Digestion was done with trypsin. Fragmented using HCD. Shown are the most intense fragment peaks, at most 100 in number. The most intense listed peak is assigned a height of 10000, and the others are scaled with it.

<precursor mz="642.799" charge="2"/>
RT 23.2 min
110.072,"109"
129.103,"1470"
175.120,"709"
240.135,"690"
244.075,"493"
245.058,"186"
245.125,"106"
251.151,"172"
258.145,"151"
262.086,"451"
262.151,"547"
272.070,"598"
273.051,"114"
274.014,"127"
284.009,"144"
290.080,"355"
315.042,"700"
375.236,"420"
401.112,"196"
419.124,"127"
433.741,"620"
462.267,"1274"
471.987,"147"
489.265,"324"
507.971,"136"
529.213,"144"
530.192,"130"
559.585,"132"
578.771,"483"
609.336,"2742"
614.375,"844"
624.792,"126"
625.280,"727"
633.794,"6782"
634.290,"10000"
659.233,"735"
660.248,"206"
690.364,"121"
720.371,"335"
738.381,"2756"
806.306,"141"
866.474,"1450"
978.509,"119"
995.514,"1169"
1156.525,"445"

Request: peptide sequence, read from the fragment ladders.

Precursor: m/z 642.799; charge: 2+; neutral mass: 1283.583 Da.

y ions read from the C-terminal end; the starting point is water plus a proton (19.018):
y1 175.120: +156.102 = R
y2 262.151: +87.031 = S
y3 375.236: +113.085 = L/I
y4 462.267: +87.031 = S
y5 609.336: +147.069 = F
y6 738.381: +129.045 = E
y7 866.474: +128.093 = K
y8 995.514: +129.040 = E
From the final y ion to the whole peptide (MH+): 289.08 = a gap (could be C(+57.02) + E, in either order)

The b series goes from the N-terminus, and its starting value is a proton (1.007):
b2 290.080: +289.073 = a gap (could be C(+57.02) + E, in either order)
b3 419.124: +129.044 = E

The steps fix <289.073>EKEFSLSR, where a mass stands for residues that they leave open. Each L may be isoleucine.

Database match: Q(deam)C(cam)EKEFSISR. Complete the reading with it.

- Q(deam)C(cam): calculated 289.073, observed 289.073
Calculated mass 1283.582 Da; observed 1283.583 Da.

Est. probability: 99%
Fragment assignments:
175.120 → y1
240.135 → EK-H2O internal
245.125 → y2-NH3
258.145 → EK internal
262.086 → a2
262.151 → y2
272.070 → b2-H2O
273.051 → b2-NH3
290.080 → b2
375.236 → y3
401.112 → b3-H2O
419.124 → b3
433.741 → y7^2+
462.267 → y4
529.213 → b4-H2O
530.192 → b4-NH3
609.336 → y5
633.794 → prec-H2O^2+
634.290 → prec-NH3^2+
659.233 → b5-NH3
720.371 → y6-H2O
738.381 → y6
806.306 → b6-NH3
866.474 → y7
995.514 → y8